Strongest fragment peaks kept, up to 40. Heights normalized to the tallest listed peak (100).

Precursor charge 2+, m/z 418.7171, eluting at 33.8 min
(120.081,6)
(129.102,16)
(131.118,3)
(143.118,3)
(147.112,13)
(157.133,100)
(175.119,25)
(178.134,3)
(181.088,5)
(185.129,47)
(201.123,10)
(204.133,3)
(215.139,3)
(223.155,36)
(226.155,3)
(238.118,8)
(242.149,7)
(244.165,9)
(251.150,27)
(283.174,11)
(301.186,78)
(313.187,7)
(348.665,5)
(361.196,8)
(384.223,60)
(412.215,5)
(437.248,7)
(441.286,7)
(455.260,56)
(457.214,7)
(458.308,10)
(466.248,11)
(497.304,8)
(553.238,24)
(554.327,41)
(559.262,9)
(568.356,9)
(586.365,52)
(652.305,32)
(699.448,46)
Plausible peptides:
1. ALVAT[+79.9663]PGK: near certain
Error: -1.0 ppm | Bond coverage: 5 of 7 | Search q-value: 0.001 | Stretches of unproven order: A1-L2, A4-T5
What each peak is: 147.112 -> y1, 204.133 -> y2, 301.186 -> y3, 553.238 -> y5, 652.305 -> y6, 185.129 -> b2, 129.102 -> y1-H2O, 283.174 -> y3-H2O, 384.223 -> y4-H3PO4, 455.260 -> y5-H3PO4, 554.327 -> y6-H3PO4, 157.133 -> a2

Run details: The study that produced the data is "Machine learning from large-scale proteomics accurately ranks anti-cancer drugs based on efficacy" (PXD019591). Origin (species): Homo sapiens. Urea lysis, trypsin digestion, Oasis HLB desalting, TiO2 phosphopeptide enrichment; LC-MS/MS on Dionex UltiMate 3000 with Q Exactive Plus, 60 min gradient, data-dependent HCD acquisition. Conditions of this sample: material: cancer cell line. enzyme=trypsin. For these measurements the instrument was Q Exactive Plus.